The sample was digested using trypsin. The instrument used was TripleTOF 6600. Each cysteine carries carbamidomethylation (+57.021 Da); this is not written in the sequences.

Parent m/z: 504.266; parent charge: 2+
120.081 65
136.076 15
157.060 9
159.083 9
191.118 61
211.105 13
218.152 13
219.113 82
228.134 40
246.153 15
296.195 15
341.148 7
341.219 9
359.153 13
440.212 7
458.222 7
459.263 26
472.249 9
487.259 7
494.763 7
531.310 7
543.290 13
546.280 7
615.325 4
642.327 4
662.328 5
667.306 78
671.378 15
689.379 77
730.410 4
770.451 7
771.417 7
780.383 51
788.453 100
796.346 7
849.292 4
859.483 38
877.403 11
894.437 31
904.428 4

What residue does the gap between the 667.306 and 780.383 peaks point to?
The gap is 113.077, which matches leucine or isoleucine (L/I), residue mass 113.084.

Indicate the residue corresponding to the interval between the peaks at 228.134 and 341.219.
They sit 113.085 apart, and that matches leucine or isoleucine (L/I) (residue mass 113.084).

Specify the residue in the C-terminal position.
Arginine, R.

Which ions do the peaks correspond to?
- immonium Y, 136.076
- b2-NH3, 211.105
- b2, 228.134
- y2, 246.153
- b3, 341.219
- b4-NH3, 487.259
- b5-H2O, 615.325
- y5, 667.306
- y6, 780.383
- y7-NH3, 877.403
- y7, 894.437

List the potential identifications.
LNLYEEAR
Certainty: probable, 90%

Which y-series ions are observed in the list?
y2, y5, y6 and y7.

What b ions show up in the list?
b2 and b3.

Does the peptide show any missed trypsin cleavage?
The peptide contains none.